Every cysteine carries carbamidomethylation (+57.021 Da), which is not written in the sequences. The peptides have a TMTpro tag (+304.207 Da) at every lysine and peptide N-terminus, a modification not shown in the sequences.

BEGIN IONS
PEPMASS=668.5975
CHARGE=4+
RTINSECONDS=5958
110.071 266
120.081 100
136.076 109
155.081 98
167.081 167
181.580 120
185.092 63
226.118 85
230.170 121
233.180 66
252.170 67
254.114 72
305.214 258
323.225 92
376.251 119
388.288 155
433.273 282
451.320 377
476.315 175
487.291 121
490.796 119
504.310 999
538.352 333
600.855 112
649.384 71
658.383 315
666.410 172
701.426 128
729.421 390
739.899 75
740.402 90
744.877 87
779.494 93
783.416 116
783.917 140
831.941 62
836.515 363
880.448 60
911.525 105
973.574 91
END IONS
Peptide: AGAPGALS[Phospho]PSYDGGLHGLQSK (prob. 0.99)
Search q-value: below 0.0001; Organism: Homo sapiens; Precursor neutral mass: 2670.361 Da
Labelled peaks: [(451.320, "y1 +K"), (538.352, "y2 +S"), (666.410, "y3 +Q"), (779.494, "y4 +L"), (836.515, "y5 +G"), (973.574, "y6 +H"), (487.291, "y6^2"), (600.855, "y9^2 +GGL"), (739.899, "y11^2 +YD"), (783.416, "y12^2 +S"), (831.941, "y13^2 +P"), (376.251, "b1 +A"), (433.273, "b2 +G"), (504.310, "b3 +A"), (658.383, "b5 +PG"), (729.421, "b6 +A"), (649.384, "y3-NH3"), (911.525, "b8-H3PO4"), (476.315, "a3"), (701.426, "a6"), (155.081, "internal-PG"), (167.081, "internal-PS-H2O"), (185.092, "internal-PS"), (226.118, "internal-GAP"), (110.071, "immonium H"), (136.076, "immonium Y"), (305.214, "cleaved tag"), (740.402, "y11^2 isotope"), (783.917, "y12^2 isotope")]

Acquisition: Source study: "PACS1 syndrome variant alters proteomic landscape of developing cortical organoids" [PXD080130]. Material from Homo sapiens was analysed. Conditions of this sample: material: cortical organoids. Cleavage enzyme: trypsin. The measurements used Orbitrap Fusion Lumos as the mass spectrometer and HCD for fragmentation.